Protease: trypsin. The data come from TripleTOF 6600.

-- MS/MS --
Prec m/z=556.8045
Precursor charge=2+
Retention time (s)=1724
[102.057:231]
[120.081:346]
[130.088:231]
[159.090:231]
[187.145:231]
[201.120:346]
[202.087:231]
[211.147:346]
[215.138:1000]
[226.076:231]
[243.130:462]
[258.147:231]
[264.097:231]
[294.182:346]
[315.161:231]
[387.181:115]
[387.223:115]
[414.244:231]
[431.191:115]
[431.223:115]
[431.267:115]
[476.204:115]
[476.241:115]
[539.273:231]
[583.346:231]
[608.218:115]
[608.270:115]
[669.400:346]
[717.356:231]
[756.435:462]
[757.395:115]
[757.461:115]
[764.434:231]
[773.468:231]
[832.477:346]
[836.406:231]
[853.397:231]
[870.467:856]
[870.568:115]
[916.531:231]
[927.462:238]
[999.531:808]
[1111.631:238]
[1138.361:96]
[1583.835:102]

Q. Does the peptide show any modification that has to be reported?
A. No.

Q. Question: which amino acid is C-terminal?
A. K = lysine.

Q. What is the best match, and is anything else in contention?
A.
1) IENSLYVFK, probability 0.98

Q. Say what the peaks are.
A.
m/z 102.06: immonium E
m/z 120.08: immonium F
m/z 130.09: y1-NH3
m/z 215.14: a2
m/z 243.13: b2
m/z 294.18: y2
m/z 539.27: b5-H2O
m/z 669.40: y5
m/z 756.44: y6
m/z 870.47: y7
m/z 999.53: y8

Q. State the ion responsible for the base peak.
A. What appears at m/z 215.138 is a2, namely the first 2 residues (IE), charge 1+, minus CO.

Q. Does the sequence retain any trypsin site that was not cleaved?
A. It has none.

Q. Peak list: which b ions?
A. b2.